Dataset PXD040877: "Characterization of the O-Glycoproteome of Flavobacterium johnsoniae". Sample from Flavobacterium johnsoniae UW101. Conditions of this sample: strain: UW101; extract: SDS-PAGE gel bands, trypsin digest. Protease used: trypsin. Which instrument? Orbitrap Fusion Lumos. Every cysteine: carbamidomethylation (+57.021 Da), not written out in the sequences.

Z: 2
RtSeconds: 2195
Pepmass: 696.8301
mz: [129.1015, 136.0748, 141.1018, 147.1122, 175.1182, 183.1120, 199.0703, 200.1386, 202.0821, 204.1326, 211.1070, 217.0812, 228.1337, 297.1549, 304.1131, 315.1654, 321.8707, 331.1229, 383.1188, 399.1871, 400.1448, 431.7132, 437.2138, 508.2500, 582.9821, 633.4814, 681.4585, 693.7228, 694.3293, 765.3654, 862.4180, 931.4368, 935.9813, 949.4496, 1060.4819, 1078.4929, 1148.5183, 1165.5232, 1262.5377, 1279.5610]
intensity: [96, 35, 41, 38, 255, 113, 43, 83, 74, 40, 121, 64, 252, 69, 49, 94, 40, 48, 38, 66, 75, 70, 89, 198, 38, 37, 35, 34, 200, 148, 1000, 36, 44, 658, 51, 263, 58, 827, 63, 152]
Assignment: INSESPAWAFDR
Match confidence: near certain, 99%
Modified residues: none
Chemical formula: C62H89N17O20
Monoisotopic mass: 1391.6470 Da
Precursor mass error: -1.0 ppm
Intensity explained: 86%
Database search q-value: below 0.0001
Neutral mass: 1391.646 Da
Order not fixed by the main ion series: F10-D11
Ion assignments: 862.42 = y7, 1165.52 = y10, 949.45 = y8, 1078.49 = y9, 175.12 = y1, 228.13 = b2, 694.33 = y5, 508.25 = y4, 1279.56 = y11, 765.37 = y6, 211.11 = b2-NH3, 315.17 = b3, 437.21 = y3, 200.14 = a2, 202.08 = int(NS), 431.71 = y7^2+, 297.15 = b3-H2O, 217.08 = int(SE), 1262.54 = y11-NH3, 1060.48 = y9-H2O, 304.11 = int(SES), 331.12 = int(NSE), 199.07 = int(SE-H2O), 931.44 = y8-H2O